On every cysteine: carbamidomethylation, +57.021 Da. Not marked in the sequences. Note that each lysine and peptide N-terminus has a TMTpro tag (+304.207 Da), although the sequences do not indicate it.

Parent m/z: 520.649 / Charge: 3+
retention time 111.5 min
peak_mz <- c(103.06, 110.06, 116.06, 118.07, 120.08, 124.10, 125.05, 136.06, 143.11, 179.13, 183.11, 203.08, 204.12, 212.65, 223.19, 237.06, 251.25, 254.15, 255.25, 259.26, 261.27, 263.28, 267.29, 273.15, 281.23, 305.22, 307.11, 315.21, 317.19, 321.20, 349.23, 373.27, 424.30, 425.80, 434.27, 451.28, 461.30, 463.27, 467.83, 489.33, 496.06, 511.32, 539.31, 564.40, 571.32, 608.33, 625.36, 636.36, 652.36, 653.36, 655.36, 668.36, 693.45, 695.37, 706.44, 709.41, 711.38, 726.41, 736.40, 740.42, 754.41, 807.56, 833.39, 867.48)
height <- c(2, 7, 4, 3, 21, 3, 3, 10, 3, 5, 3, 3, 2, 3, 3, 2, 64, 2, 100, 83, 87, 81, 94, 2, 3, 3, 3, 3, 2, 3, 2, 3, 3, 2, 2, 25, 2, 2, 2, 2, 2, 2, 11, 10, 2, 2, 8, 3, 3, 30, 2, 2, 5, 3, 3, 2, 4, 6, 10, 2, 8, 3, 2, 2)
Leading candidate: FSNTLELK
Probability correct: 0.90
Intensity explained: 15% | Cleavages seen: 5 of 7 | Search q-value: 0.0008 | Measured neutral mass: 1558.925 Da | Residues the ladder does not order: F1-S2, L7-K8
Annotated peaks: 653.36 b3 | 120.08 Imm-F | 539.31 b2 | 564.40 y2 | 736.40 b4-18 | 754.41 b4 | 625.36 a3 | 726.41 a4 | 693.45 y3 | 305.22 tag ion | 867.48 b5 | 511.32 y6(2+)

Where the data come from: The origin of the sample is Cricetulus griseus. Conditions of this sample: run type: fraction series; strain: CHO-K1 GS; material: cells; extract: tryptic peptides, high pH reversed-phase fraction; fraction: fraction 3. The protease used was trypsin. Instrument for these spectra: timsTOF Pro.